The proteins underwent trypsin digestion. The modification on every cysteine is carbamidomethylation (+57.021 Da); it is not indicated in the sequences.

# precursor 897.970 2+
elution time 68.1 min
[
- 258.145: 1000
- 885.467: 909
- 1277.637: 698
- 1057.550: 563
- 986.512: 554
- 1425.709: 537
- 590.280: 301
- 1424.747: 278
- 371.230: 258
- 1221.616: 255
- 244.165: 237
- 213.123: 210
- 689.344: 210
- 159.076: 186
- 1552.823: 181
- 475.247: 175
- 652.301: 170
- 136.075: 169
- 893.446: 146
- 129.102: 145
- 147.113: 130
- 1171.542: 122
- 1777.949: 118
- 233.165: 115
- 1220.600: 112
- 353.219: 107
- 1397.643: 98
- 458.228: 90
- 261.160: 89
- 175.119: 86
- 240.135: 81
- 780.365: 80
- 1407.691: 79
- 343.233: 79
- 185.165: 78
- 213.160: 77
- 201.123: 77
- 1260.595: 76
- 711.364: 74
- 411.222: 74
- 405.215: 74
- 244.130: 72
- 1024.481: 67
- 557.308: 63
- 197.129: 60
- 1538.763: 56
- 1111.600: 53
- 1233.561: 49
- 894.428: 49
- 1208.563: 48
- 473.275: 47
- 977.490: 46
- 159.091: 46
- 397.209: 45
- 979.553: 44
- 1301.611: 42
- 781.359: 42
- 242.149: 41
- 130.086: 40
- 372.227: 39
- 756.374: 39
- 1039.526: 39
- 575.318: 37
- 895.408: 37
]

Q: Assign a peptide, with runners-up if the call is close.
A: SAVLFGYATPVVDQAEK
Estimated confidence: almost certain

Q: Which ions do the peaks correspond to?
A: y1-H2O at 129.102 | y1-NH3 at 130.086 | Y immonium at 136.075 | y1 at 147.113 | b2 at 159.076 | internal VL-CO at 185.165 | internal PV at 197.129 | internal VL at 213.160 | internal LF-CO at 233.165 | b3-H2O at 240.135 | b3 at 258.145 | internal LF at 261.160 | a4 at 343.233 | b4-H2O at 353.219 | b4 at 371.230 | internal PVVD at 411.222 | y4-NH3 at 458.228 | y4 at 475.247 | b6-H2O at 557.308 | b6 at 575.318 | y5 at 590.280 | y6 at 689.344 | y8 at 885.467 | y9 at 986.512 | y10 at 1057.550 | y12 at 1277.637 | y13-NH3 at 1407.691

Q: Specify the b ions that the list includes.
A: b2, b3, b4 and b6.